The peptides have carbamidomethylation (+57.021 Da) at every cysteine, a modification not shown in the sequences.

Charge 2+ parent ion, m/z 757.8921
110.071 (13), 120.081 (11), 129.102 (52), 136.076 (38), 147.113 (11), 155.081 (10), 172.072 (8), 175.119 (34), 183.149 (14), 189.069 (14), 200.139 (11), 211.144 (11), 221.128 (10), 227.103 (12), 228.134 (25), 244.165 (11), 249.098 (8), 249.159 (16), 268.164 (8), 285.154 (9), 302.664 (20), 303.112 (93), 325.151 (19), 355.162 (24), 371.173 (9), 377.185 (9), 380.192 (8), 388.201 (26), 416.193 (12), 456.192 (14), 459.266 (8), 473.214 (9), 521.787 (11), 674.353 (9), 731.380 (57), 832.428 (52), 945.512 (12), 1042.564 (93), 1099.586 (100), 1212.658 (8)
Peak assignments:
* 175.119 = y1 +R
* 459.266 = y4 +GQV
* 674.353 = y6 +SQ
* 731.380 = y7 +G
* 832.428 = y8 +T
* 945.512 = y9 +L
* 1042.564 = y10 +P
* 521.787 = y10^2
* 1099.586 = y11 +G
* 189.069 = b2 +MG
* 303.112 = b3 +N
* 416.193 = b4 +L
* 473.214 = b5 +G
* 456.192 = b5-NH3
* 388.201 = a4
* 155.081 = GP internal
* 172.072 = GN internal
* 183.149 = PL-CO internal
* 200.139 = NL-CO internal
* 211.144 = PL internal
* 228.134 = NL internal
* 268.164 = LGP internal
* 285.154 = GNL internal
Best match: MGNLGPLTGSQGQVR
P(correct): 99%
PTMs: none
Calculated monoisotopic mass: 1513.7671 Da
Precursor error: +1.7 ppm
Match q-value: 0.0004
Taxon: Brachypodium distachyon
Observed mass: 1513.770 Da

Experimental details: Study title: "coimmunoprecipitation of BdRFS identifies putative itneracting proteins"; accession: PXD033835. Organism: Brachypodium distachyon. The digestion used trypsin. Acquired on Q Exactive HF with HCD.